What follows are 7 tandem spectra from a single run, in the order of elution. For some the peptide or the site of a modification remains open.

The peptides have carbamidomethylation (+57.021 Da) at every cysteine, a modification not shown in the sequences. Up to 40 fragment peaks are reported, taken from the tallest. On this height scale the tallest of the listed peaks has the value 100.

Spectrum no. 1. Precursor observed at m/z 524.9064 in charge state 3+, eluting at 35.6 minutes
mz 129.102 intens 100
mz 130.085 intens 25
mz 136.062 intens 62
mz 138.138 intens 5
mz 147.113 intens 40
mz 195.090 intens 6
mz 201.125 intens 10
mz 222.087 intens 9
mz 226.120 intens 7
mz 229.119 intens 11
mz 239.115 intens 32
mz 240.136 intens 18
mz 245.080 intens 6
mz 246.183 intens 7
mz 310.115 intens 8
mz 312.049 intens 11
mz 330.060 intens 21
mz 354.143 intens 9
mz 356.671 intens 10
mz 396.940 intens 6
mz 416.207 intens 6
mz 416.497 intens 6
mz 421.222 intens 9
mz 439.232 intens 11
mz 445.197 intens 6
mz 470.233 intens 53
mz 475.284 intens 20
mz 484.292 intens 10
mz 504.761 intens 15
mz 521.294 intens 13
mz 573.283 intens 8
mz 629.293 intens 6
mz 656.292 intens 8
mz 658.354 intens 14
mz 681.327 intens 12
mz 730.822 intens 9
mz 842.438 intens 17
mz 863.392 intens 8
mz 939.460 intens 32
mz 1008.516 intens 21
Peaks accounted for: 129.10 is y1-H2O+ | 130.09 is y1-NH3+ | 147.11 is y1+ | 201.13 is a2+ | 229.12 is b2+ | 246.18 is y2+ | 354.14 is int(DTH) | 504.76 is y10-H3PO4++ | 521.29 is y5+ | 658.35 is y6+ | 681.33 is y13-H3PO4++ | 842.44 is y8+ | 1008.52 is y10-H3PO4+
Hits:
1. IDTHPS[+79.9663]PSHSSTVK [0.98]
Modified residues: phosphorylation on S6; Protein: THO complex subunit 2 (THOC2, Q8NI27); Position in protein: 1412-1425; Taxon: Homo sapiens; Precursor neutral mass: 1571.697 Da

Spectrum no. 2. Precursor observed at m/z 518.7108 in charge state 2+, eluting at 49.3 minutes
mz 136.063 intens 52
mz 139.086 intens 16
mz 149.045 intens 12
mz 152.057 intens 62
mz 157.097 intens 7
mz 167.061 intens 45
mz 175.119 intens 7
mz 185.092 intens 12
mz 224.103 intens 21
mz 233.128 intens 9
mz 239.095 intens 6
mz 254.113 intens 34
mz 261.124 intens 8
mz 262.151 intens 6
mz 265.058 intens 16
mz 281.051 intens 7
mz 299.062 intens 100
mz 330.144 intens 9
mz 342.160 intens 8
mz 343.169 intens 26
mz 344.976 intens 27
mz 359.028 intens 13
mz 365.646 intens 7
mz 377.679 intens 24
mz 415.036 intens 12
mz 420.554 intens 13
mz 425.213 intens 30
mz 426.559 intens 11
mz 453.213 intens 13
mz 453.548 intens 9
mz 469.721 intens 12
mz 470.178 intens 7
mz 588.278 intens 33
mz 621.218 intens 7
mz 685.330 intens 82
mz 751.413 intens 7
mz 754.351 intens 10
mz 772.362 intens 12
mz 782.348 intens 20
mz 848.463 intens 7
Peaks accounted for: 157.10 is a2+ | 175.12 is y1+ | 185.09 is b2+ | 254.11 is b3-H3PO4+ | 262.15 is y2+ | 343.17 is y5++ | 377.68 is y6-H3PO4++ | 425.21 is y3+ | 469.72 is p-H3PO4++ | 588.28 is y4+ | 685.33 is y5+ | 754.35 is y6-H3PO4+
Hits:
1. SPS[+79.9663]PYYSR [0.60]
2. S[+79.9663]PSPYYSR [0.40]
These differ only in where the modification sits.
Precursor neutral mass: 1035.407 Da

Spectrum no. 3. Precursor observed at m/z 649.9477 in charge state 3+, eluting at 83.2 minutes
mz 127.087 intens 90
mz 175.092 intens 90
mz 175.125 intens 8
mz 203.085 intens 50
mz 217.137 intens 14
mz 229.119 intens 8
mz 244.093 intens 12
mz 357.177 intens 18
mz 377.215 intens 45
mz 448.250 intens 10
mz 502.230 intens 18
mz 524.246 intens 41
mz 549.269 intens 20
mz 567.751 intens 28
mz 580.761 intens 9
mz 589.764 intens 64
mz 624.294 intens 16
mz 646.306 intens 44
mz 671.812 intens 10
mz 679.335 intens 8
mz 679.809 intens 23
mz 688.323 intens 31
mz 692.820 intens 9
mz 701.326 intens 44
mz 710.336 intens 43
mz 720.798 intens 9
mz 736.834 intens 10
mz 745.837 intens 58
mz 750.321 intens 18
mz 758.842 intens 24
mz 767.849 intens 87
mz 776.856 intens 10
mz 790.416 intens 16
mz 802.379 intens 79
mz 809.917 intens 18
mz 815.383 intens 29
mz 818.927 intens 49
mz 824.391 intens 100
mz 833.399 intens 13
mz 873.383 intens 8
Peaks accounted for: 175.09 is a2+ | 203.09 is b2+ | 229.12 is int(LD) | 244.09 is int(DQ) | 357.18 is int(LDQ) | 377.22 is y3+ | 524.25 is y10-H3PO4++ | 549.27 is y5+ | 589.76 is y11-H3PO4++ | 646.31 is y12-H3PO4++ | 679.81 is b13-H3PO4++ | 710.34 is y13-H3PO4++ | 750.32 is y13-H2O++ | 767.85 is y14-H3PO4++ | 802.38 is y7-H2O+ | 824.39 is y15-H3PO4++ | 873.38 is y15++
Hits:
1. AMLDQLMGTS[+79.9663]RDGDTTR [0.60]
2. AMLDQLMGT[+79.9663]SRDGDTTR [0.35]
These differ only in where the modification sits.
Protein: Putative RNA-binding protein Luc7-like 2 (LUC7L2, Q9Y383); Position in protein: 9-25; Taxon: Homo sapiens; Precursor neutral mass: 1946.821 Da

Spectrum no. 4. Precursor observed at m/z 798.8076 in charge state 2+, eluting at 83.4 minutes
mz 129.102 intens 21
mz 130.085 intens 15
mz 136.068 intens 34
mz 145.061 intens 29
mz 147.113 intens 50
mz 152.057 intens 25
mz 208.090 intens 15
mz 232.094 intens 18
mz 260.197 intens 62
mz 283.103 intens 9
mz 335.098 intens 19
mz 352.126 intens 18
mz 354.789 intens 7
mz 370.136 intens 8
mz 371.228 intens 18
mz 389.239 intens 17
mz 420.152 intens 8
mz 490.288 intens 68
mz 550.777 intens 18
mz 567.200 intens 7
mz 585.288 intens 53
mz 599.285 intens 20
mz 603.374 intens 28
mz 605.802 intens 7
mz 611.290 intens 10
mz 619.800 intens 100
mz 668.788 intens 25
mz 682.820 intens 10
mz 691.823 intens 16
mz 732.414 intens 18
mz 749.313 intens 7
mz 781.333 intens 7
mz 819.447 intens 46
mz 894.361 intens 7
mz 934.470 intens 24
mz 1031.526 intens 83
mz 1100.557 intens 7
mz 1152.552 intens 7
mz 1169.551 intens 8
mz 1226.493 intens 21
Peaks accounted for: 129.10 is y1-H2O+ | 130.09 is y1-NH3+ | 145.06 is b2+ | 147.11 is y1+ | 232.09 is b3+ | 260.20 is y2+ | 371.23 is y3-H2O+ | 389.24 is y3+ | 490.29 is y4+ | 550.78 is y10-H3PO4++ | 603.37 is y5+ | 732.41 is y6+ | 819.45 is y7+ | 934.47 is y8+ | 1031.53 is y9+ | 1100.56 is y10-H3PO4+
Hits:
1. SGSS[+79.9663]S[+79.9663]PDSEITELK [0.75]
2. SGS[+79.9663]SS[+79.9663]PDSEITELK [0.20]
These differ only in where the modification sits.
Protein: CTP synthase 1 (CTPS1, P17812); Position in protein: 571-584; Taxon: Homo sapiens; Precursor neutral mass: 1595.601 Da

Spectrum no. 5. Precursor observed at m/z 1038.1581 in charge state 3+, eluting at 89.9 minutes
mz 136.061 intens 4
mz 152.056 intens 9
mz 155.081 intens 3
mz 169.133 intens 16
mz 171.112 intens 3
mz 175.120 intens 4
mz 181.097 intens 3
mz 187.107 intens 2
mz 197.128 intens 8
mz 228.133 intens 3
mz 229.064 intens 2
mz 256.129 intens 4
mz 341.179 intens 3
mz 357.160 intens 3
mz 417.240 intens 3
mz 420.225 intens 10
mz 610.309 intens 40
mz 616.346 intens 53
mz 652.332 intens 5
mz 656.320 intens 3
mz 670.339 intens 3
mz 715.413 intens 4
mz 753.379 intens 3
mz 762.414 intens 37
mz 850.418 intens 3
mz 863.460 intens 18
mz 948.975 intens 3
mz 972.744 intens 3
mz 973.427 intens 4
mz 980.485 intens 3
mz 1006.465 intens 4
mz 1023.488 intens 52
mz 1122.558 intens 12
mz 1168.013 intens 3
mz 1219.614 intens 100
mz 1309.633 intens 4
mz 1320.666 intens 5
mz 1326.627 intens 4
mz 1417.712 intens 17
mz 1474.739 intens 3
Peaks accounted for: 155.08 is int(GP) | 169.13 is int(PV-CO) | 175.12 is y1+ | 187.11 is b2+ | 197.13 is int(PV) | 256.13 is int(GPT) | 357.16 is int(PVC) | 417.24 is y3+ | 610.31 is y10++ | 656.32 is b7-H3PO4+ | 670.34 is int(PEKTVD) | 753.38 is b8-H3PO4+ | 762.41 is y6+ | 863.46 is y7+ | 1006.47 is y8-NH3+ | 1023.49 is y8+ | 1122.56 is y9+ | 1219.61 is y10+ | 1320.67 is y11+ | 1417.71 is y12+ | 1474.74 is y13+
Hits:
1. VSGTLDT[+79.9663]PEKTVDSQGPTPVCTPTFLER [0.45]
2. VSGTLDTPEKTVDS[+79.9663]QGPTPVCTPTFLER [0.20]
3. VSGT[+79.9663]LDTPEKTVDSQGPTPVCTPTFLER [0.15]
4. VSGTLDTPEKT[+79.9663]VDSQGPTPVCTPTFLER [0.10]
These differ only in where the modification sits.
Protein: MKI67 FHA domain-interacting nucleolar phosphoprotein (NIFK, Q9BYG3); Position in protein: 217-244; Taxon: Homo sapiens; Precursor neutral mass: 3111.452 Da

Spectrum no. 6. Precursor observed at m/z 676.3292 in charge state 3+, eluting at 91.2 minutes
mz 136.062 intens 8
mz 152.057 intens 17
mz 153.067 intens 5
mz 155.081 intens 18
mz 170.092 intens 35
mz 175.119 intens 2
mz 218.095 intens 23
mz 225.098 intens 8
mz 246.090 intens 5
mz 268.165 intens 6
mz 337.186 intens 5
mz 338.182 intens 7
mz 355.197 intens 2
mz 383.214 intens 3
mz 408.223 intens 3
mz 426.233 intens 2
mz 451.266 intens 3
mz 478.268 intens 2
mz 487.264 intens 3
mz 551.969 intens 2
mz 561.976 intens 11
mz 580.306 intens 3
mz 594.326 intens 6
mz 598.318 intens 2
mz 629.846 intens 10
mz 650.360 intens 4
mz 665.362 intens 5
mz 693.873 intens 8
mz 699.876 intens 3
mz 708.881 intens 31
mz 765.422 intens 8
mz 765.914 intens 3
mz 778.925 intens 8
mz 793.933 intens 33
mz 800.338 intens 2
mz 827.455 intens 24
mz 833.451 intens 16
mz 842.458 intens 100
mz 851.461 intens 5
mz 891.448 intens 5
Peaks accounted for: 155.08 is int(PG) | 175.12 is y1+ | 218.10 is a2+ | 246.09 is b2+ | 268.17 is int(PGL) | 355.20 is int(PGLS) | 408.22 is y8-H3PO4++ | 426.23 is int(PGLSA) | 487.26 is y4-H2O+ | 594.33 is y12-H3PO4++ | 629.85 is y13-H3PO4++ | 665.36 is y14-H3PO4++ | 708.88 is y15-H3PO4++ | 765.42 is y16-H3PO4++ | 793.93 is y17-H3PO4++ | 800.34 is y7+ | 842.46 is y18-H3PO4++ | 891.45 is y18++
Hits:
1. NMPGLSAATLASLGGT[+79.9663]SSRR [0.40]
2. NMPGLSAATLASLGGTS[+79.9663]SRR [0.20]
3. NMPGLSAATLAS[+79.9663]LGGTSSRR [0.20]
4. NMPGLSAATLASLGGTSS[+79.9663]RR [0.20]
These differ only in where the modification sits.
Protein: Leucine-rich repeat flightless-interacting protein 1 (LRRFIP1, Q32MZ4); Position in protein: 99-118; Taxon: Homo sapiens; Precursor neutral mass: 2025.966 Da

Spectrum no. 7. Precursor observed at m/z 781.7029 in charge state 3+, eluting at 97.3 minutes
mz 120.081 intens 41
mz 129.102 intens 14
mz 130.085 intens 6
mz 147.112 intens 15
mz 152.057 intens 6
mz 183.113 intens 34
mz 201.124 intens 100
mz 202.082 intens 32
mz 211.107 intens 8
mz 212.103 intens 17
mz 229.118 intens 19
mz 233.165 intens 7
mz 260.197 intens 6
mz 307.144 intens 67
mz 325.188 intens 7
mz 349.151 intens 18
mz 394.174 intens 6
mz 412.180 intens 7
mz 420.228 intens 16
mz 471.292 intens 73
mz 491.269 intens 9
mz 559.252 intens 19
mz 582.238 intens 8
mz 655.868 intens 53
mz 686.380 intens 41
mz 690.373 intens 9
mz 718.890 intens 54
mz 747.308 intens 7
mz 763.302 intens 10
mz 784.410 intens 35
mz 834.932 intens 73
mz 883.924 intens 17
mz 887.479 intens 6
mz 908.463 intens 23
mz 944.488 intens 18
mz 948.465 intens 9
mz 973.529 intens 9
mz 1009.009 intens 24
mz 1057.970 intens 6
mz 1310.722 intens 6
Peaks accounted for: 120.08 is immonium F | 129.10 is y1-H2O+ | 130.09 is y1-NH3+ | 147.11 is y1+ | 201.12 is a2+ | 202.08 is int(SN) | 211.11 is b2-H2O+ | 212.10 is int(GPG) | 229.12 is b2+ | 307.14 is y2+ | 325.19 is int(GPGL) | 349.15 is int(SNF) | 412.18 is b4-H2O+ | 420.23 is y3+ | 491.27 is y4+ | 559.25 is b5-H2O+ | 655.87 is y12++ | 690.37 is y13-H3PO4++ | 718.89 is y14-H3PO4++ | 784.41 is y15-H3PO4++ | 834.93 is y16-H3PO4++ | 883.92 is y16++ | 887.48 is y8+ | 908.46 is y17-H3PO4++ | 944.49 is y9+ | 948.47 is y17-H2O++ | 1009.01 is y19-H3PO4++ | 1310.72 is y12+
Hits:
1. EVSNFTMGS[+79.9663]PLRGPGLEALCK [0.99]
Modified residues: phosphorylation on S9; Protein: Transcription regulator protein BACH2 (BACH2, Q9BYV9); Position in protein: 401-421; Taxon: Homo sapiens; Precursor neutral mass: 2342.087 Da

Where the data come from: Sample origin: Homo sapiens. The study asks how bone marrow adipocytes change the signalling of acute lymphoblastic leukaemia cells. Nalm-6 cells were co-cultured with 3T3-L1 adipocytes or pre-adipocytes for 24 or 72 h, then profiled by label-free phosphoproteomics. There were two biological replicates per condition, each injected twice. Recorded for this sample: strain: Nalm-6; material: leukaemia cells isolated from co-culture; health: acute lymphoblastic leukaemia; medium: RPMI 1640 with 10% FBS; extract: phosphopeptides (TiO2 enrichment). The sample was digested using trypsin. The spectra were recorded on Q Exactive.